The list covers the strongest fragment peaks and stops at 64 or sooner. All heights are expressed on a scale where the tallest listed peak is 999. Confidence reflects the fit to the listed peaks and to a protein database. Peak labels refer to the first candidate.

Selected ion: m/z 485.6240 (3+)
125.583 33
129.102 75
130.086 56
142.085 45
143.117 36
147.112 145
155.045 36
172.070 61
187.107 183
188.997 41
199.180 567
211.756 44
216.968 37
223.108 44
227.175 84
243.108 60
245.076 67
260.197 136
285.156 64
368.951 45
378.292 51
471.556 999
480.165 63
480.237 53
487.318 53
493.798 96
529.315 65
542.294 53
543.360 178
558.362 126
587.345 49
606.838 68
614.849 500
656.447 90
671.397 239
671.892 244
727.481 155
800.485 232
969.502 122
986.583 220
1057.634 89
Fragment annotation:
y1 147.11
y2 260.20
y4 487.32
y5 558.36
y7 800.49
y8 986.58
y8^2+ 493.80
y9 1057.63
y9^2+ 529.32
y11^2+ 614.85
y12^2+ 671.40
b2 227.18
y1-18 129.10
y1-17 130.09
a2 199.18
int(GN) 172.07
int(GNA) 243.11
int(LGN) 285.16
Match: LLGNAK(cm)ELANILK
Conf.: medium
Other contenders: none found

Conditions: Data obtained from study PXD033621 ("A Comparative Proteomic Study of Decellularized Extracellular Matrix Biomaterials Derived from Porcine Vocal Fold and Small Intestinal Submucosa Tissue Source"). The material is from Sus scrofa. Sample details: material: small intestinal submucosa; treatment: decellularized (commercial). The digest was prepared with trypsin. The peptides were measured on Orbitrap Fusion.